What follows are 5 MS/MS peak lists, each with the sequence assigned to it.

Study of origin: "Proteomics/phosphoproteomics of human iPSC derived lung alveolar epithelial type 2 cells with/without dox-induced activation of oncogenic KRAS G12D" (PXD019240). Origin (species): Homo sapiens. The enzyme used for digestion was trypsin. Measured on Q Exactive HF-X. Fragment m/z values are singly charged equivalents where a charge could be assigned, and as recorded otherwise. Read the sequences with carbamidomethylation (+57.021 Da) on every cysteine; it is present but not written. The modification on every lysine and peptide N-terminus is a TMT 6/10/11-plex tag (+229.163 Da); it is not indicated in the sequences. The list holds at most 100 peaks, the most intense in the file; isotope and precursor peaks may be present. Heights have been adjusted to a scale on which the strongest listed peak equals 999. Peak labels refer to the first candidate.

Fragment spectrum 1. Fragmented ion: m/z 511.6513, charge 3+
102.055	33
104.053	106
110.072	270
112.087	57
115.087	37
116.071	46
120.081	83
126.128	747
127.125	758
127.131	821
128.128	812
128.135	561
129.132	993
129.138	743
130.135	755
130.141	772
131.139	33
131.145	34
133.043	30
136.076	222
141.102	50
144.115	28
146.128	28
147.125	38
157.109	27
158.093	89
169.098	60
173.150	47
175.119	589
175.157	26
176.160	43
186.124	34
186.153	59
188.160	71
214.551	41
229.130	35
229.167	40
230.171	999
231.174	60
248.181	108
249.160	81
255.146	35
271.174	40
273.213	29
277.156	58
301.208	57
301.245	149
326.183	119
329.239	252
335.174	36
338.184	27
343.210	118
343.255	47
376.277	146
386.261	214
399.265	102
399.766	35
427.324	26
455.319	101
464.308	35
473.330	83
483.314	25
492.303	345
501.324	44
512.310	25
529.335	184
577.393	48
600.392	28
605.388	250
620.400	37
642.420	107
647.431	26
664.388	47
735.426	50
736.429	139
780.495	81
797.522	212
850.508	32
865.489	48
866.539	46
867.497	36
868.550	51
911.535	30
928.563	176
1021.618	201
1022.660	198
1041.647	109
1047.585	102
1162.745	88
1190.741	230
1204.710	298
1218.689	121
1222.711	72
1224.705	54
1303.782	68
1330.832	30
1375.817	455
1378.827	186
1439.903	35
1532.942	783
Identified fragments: cleaved tag = 230.17 | reporter ion = 129.13 | reporter ion = 127.13 | reporter ion = 128.13 | p = 1532.94 | reporter ion = 130.14 | reporter ion = 127.13 | reporter ion = 130.14 | reporter ion = 126.13 | reporter ion = 129.14 | y1 = 175.12 | reporter ion = 128.14 | b2 = 492.30 | y8 = 1204.71 | b1 = 329.24 | b3 = 605.39 | b6 = 1190.74 | Y immonium = 136.08 | y5 = 797.52 | y6 = 928.56 | a1 = 301.25 | b4 = 736.43 | y3-17 = 326.18 | y3 = 343.21 | y7 = 1041.65 | M immonium = 104.05 | y5^2 = 399.27 | y1-17 = 158.09 | a6 = 1162.75 | y5-17 = 780.50 | cleaved tag iso1 = 231.17 | R-17 immonium = 112.09 | a3 = 577.39 | a2 = 464.31 | y5^2 iso1 = 399.77 | y2-17 = 229.13 | reporter ion = 131.15 | reporter ion = 131.14 | y6-17 = 911.54 | y1-18 = 157.11
Best match: VYIMPKPAR
Posterior probability: 0.99
Molecular formula: C66[13C]8H123N15[15N]2O15S
Explained intensity: 74%
Bonds covered: 6 of 8

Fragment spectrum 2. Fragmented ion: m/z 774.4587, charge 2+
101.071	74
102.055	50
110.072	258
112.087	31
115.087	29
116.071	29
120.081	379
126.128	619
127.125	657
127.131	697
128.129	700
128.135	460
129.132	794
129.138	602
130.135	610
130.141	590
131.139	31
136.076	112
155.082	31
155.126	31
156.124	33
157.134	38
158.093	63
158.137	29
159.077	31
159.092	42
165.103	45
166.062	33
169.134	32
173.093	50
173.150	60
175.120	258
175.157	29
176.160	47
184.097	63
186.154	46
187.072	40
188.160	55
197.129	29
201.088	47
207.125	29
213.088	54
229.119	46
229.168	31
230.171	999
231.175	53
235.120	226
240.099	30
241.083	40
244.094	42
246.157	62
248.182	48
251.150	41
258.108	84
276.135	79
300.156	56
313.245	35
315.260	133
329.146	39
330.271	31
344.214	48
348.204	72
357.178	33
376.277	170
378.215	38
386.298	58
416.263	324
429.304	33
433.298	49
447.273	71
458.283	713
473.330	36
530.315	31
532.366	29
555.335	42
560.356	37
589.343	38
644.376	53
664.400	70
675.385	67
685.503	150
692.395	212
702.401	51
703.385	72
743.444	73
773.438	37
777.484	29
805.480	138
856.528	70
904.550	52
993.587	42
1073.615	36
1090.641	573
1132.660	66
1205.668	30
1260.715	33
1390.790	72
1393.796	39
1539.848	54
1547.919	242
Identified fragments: cleaved tag = 230.17 | reporter ion = 129.13 | b2 = 458.28 | reporter ion = 128.13 | reporter ion = 127.13 | reporter ion = 127.13 | reporter ion = 126.13 | reporter ion = 130.14 | reporter ion = 129.14 | reporter ion = 130.14 | y9 = 1090.64 | reporter ion = 128.14 | y3 = 416.26 | H immonium = 110.07 | y1 = 175.12 | p = 1547.92 | b4 = 692.40 | b5 = 805.48 | a1 = 315.26 | Q immonium = 101.07 | y6 = 743.44 | PHL internal = 348.20 | PHLV internal = 447.27 | y7 = 856.53 | a4 = 664.40 | PHLVLD internal = 675.39 | b8 = 1132.66 | y1-17 = 158.09 | cleaved tag iso1 = 231.18 | y5 = 644.38 | b6 = 904.55 | b3 = 555.34 | y8 = 993.59 | PHLVL internal = 560.36 | y9-17 = 1073.62 | b9 = 1260.72 | LDQ internal = 357.18 | reporter ion = 131.14 | R-17 immonium = 112.09 | y10 = 1205.67 | a5 = 777.48
Best match: LDPHLVLDQLR
Posterior probability: 0.99
Molecular formula: C67[13C]4H119N18[15N]O19
Explained intensity: 76%
Bonds covered: 9 of 10

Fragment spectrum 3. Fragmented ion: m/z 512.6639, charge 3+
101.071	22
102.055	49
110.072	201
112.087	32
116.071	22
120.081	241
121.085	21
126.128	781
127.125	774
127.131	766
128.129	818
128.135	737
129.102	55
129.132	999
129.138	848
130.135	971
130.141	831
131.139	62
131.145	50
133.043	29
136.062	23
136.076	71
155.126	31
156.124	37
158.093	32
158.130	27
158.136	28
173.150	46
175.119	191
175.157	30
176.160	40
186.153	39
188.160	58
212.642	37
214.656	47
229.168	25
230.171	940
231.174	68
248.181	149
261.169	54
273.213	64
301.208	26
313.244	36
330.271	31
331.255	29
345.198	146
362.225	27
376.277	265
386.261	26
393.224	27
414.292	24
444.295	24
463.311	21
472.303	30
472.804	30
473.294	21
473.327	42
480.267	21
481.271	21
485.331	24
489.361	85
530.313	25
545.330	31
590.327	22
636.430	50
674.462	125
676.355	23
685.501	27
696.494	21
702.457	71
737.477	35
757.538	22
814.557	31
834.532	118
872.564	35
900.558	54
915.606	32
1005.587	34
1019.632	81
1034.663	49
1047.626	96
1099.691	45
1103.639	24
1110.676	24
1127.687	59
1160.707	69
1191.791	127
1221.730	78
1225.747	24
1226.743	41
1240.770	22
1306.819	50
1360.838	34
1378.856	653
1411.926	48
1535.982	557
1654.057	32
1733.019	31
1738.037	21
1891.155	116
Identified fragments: reporter ion = 129.13 | reporter ion = 130.14 | cleaved tag = 230.17 | reporter ion = 129.14 | reporter ion = 130.14 | reporter ion = 128.13 | reporter ion = 126.13 | reporter ion = 127.13 | reporter ion = 127.13 | reporter ion = 128.14 | p = 1535.98 | y1 = 376.28 | F immonium = 120.08 | b1 = 345.20 | y6 = 1191.79 | a2 = 674.46 | y5 = 834.53 | b5 = 1047.63 | y2 = 489.36 | a5 = 1019.63 | b2 = 702.46 | b6 = 1160.71 | cleaved tag iso1 = 231.17 | reporter ion = 131.14 | b4 = 900.56 | reporter ion = 131.15 | y3 = 636.43 | y4 = 737.48 | a4 = 872.56 | F immonium iso1 = 121.09
Best match: DKPTFIK
Posterior probability: 0.99
Molecular formula: C64[13C]12H125N12[15N]3O17
Explained intensity: 75%
Bonds covered: 6 of 6

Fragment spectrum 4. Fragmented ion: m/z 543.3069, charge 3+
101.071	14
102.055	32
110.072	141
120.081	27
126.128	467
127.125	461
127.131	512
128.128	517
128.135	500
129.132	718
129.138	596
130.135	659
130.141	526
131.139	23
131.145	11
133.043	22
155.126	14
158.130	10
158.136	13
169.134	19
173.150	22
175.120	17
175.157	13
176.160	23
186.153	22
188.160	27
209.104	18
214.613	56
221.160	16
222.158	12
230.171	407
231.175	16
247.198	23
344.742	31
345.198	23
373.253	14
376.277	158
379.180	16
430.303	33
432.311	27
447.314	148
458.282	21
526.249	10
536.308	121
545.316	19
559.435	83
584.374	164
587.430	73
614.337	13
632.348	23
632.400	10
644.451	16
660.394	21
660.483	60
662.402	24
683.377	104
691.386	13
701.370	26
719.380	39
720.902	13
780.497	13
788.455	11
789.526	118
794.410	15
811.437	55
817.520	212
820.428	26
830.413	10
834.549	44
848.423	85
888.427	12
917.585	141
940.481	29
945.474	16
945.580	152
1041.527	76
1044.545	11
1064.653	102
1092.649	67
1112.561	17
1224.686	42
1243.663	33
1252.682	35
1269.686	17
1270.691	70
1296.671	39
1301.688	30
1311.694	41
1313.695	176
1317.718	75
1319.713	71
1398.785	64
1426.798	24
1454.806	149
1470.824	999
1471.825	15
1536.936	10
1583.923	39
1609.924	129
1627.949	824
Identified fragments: reporter ion = 129.13 | reporter ion = 130.14 | reporter ion = 129.14 | reporter ion = 130.14 | reporter ion = 128.13 | reporter ion = 127.13 | reporter ion = 128.14 | reporter ion = 126.13 | reporter ion = 127.13 | cleaved tag = 230.17 | y3 = 584.37 | y1 = 376.28 | y2 = 447.31 | H immonium = 110.07 | b6 = 848.42 | b5 = 719.38 | E immonium = 102.06 | a6 = 820.43 | b5-18 = 701.37 | reporter ion = 131.14 | b4 = 632.35 | b1 = 345.20 | b2 = 458.28 | b3 = 545.32 | cleaved tag iso1 = 231.18 | b7 = 945.47 | a5 = 691.39 | y5 = 780.50 | b4-18 = 614.34 | b8 = 1044.55 | reporter ion = 131.15 | b6-18 = 830.41
Best match: DLSSSEPVHAK
Posterior probability: 0.90
Molecular formula: C65[13C]8H120N16[15N]2O23
Explained intensity: 56%
Bonds covered: 10 of 10

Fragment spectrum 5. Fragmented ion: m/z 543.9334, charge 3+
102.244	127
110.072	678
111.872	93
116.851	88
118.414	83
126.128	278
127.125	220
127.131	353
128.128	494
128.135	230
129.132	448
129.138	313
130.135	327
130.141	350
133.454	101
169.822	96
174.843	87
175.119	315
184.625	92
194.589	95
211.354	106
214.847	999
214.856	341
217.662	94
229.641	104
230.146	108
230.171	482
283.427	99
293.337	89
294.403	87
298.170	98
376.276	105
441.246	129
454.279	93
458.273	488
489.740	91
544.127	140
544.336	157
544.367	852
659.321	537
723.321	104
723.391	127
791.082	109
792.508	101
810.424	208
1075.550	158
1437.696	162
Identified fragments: H immonium = 110.07 | b5-64 = 659.32 | reporter ion = 128.13 | y4 = 458.27 | cleaved tag = 230.17 | reporter ion = 129.13 | reporter ion = 127.13 | reporter ion = 130.14 | reporter ion = 130.14 | y1 = 175.12 | reporter ion = 129.14 | reporter ion = 126.13 | reporter ion = 128.14 | reporter ion = 127.13 | y8 = 810.42 | y4-17 = 441.25 | y7 = 723.39 | y4^2 = 229.64 | b5 = 723.32 | y5^2 = 298.17
Best match: SGSM(+15.99)DPSGAHPSVR
Posterior probability: 0.90
Molecular formula: C63[13C]4H109N20[15N]O24S
Explained intensity: 57%
Bonds covered: 6 of 13